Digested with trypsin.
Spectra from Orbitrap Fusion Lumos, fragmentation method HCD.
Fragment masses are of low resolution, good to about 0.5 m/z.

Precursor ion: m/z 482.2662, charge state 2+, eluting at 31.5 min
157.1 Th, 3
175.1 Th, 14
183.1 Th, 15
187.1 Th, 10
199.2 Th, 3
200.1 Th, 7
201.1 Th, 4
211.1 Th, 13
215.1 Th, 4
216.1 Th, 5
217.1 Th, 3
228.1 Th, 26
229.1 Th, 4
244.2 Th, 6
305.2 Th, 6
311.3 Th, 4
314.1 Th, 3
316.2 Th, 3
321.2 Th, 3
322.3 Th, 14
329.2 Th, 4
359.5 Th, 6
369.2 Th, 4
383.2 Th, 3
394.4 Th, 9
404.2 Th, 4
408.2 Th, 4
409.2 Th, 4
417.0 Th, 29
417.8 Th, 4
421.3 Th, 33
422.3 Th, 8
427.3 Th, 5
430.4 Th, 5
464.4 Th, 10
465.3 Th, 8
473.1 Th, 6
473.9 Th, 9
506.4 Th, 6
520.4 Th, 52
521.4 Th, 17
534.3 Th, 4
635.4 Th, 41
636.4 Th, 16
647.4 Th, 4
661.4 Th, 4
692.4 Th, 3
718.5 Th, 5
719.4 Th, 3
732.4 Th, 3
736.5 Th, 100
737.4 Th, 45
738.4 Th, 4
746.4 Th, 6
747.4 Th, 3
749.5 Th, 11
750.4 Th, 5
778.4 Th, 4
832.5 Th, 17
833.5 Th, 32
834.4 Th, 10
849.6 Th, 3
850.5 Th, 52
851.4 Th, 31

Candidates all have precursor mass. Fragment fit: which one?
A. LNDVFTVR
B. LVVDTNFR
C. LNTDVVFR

Choice C, LNTDVVFR. Matched b and y ions stand at 5 for A, 4 for B and 9 for C.

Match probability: 0.99
Peak identities:
mz,ion
736.5,y6
520.4,y4
850.5,y7
737.4,y6 M+1
635.4,y5
421.3,y3
833.5,y7-17
851.4,y7 M+1
417.0,y7-18^2+
228.1,b2
832.5,y7-18
521.4,y4 M+1
636.4,y5 M+1
322.3,y2
175.1,y1
211.1,b2-17
834.4,y7-17 M+1
422.3,y3 M+1
200.1,a2
305.2,y2-17
427.3,b4-17
718.5,y6-18
329.2,b3
311.3,b3-18
157.1,y1-18